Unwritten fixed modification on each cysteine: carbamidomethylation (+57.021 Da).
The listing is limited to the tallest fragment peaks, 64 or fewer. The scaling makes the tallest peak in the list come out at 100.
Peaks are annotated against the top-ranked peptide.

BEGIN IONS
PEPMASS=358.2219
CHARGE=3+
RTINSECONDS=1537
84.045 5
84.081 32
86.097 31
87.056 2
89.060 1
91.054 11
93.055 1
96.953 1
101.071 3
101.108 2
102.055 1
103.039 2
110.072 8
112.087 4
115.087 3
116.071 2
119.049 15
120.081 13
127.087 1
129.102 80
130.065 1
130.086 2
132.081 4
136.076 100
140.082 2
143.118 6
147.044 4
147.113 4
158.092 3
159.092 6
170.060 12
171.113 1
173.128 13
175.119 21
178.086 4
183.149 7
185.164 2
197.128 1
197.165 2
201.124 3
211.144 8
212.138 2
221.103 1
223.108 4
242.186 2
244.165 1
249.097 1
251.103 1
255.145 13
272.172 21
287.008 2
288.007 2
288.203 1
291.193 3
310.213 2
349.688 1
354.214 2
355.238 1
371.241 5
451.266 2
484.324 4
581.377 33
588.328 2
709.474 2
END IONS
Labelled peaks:
175.119 y1
272.172 y2
371.241 y3
484.324 y4
581.377 y5
291.193 y5^2
709.474 y6
355.238 y6^2
251.103 b2
158.092 y1-NH3
255.145 y2-NH3
354.214 y3-NH3
223.108 a2
173.128 internal SL-CO
183.149 internal PL-CO
197.128 internal VP
201.124 internal SL
211.144 internal PL
242.186 internal LK
310.213 internal PLV
84.081 K-NH3 immonium
86.097 L/I immonium
101.108 K immonium
112.087 R-NH3 immonium
136.076 Y immonium
Likeliest peptide: YSLKPLVPR, 0.99
Chemical formula: C51H85N13O12
Calculated mass: 1071.6441 Da
Error: -0.2 ppm
Matched intensity: 60%
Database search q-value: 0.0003
Measured neutral mass: 1071.644 Da
Order not shown by the fragments: Y1-S2

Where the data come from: Proteolysis: trypsin. The fragments were produced by HCD.